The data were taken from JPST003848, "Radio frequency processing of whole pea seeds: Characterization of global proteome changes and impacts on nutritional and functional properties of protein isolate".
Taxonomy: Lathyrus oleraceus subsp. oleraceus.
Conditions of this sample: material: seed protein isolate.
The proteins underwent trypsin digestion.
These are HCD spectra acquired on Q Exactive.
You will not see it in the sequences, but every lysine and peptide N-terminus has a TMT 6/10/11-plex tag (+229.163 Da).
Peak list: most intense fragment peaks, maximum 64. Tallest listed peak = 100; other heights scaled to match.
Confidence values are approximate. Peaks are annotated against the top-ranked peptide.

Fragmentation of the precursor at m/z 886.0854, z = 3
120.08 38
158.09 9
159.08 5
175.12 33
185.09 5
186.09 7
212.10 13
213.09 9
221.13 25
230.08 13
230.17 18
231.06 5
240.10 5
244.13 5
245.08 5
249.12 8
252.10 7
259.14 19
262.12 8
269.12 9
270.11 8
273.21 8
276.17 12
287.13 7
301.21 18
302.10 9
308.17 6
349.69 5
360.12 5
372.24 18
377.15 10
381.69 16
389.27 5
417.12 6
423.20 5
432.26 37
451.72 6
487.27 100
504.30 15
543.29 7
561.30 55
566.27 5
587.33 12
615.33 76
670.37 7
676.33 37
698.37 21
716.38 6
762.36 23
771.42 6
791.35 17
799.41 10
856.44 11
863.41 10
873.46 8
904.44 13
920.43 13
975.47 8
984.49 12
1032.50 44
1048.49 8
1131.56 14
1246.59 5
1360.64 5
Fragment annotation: 175.12 is y1 +R, 276.17 is y2 +T, 432.26 is y4 +GV, 561.30 is y5 +E, 676.33 is y6 +D, 791.35 is y7 +D, 904.44 is y8 +L, 975.47 is y9 +A, 1032.50 is y10 +G, 1131.56 is y11 +V, 1246.59 is y12 +D, 1360.64 is y13 +N, 301.21 is b1 +A, 372.24 is b2 +A, 487.27 is b3 +D, 615.33 is b4 +Q, 762.36 is b5 +M[+15.9949], 863.41 is b6 +T, 920.43 is b7 +G, 1048.49 is b8 +Q, 158.09 is y1-NH3, 259.14 is y2-NH3, 543.29 is y5-H2O, 698.37 is b5-CH4SO, 799.41 is b6-CH4SO, 856.44 is b7-CH4SO, 984.49 is b8-CH4SO, 273.21 is a1, 587.33 is a4, 159.08 is internal TG, 186.09 is internal GQ, 221.13 is internal TF-CO, 230.08 is internal ND, 231.06 is internal DD, 245.08 is internal DE, 249.12 is internal TF, 262.12 is internal FN, 269.12 is internal TGQ-H2O, 287.13 is internal TGQ, 302.10 is internal DEG, 377.15 is internal FND, 417.12 is internal DDEG, 120.08 is imm F, 230.17 is cleaved tag
ID: AADQM[+15.9949]TGQTFNDVGALDDEGVTR (0.99)
Formula: C106[13C]4H175N30[15N]O43S
Calculated monoisotopic mass: 2655.2285 Da
Matched intensity: 85%
Bond coverage: 20 of 22
Source protein: Late embryogenesis abundant protein ECP63-like domain-containing protein (KIW84_062107, A0A9D5A5D8)
Protein positions: 342-364
Species: Pisum sativum
Precursor neutral mass: 2655.234 Da